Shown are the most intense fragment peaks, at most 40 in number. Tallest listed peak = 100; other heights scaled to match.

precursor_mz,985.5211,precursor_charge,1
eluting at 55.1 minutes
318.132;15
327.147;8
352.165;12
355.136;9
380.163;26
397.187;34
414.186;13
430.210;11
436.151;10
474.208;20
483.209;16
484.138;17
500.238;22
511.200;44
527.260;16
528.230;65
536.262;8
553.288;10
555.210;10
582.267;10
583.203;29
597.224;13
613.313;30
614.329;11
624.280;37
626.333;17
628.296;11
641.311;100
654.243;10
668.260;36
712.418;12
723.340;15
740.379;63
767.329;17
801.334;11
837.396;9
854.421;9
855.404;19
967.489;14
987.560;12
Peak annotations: b4 397.187, b5 528.230, b6 641.311, b7 740.379, b8 854.421, b4-NH3 380.163, b5-NH3 511.200, b6-NH3 624.280, b7-NH3 723.340, b8-NH3 837.396, a5 500.238, a6 613.313, PNAM internal 414.186, NAML internal 430.210, PNAML internal 527.260, PNAMLV internal 626.333
Rank 1: NPNAMLVNL
Certainty: near certain
Competing matches: none
Elemental formula: C42H72N12O13S; Calculated mass: 984.5063 Da; Bonds covered: 5 of 8; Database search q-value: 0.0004

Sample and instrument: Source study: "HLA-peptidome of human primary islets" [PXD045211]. Species sampled: Homo sapiens. Recorded for this sample: material: pancreatic islets; clinical group: non-diabetic donor; treatment: none (untreated); extract: HLA class I-bound peptides (W6/32 immunoprecipitation). Data were acquired on peptides that had not been treated with a protease. The data come from timsTOF SCP.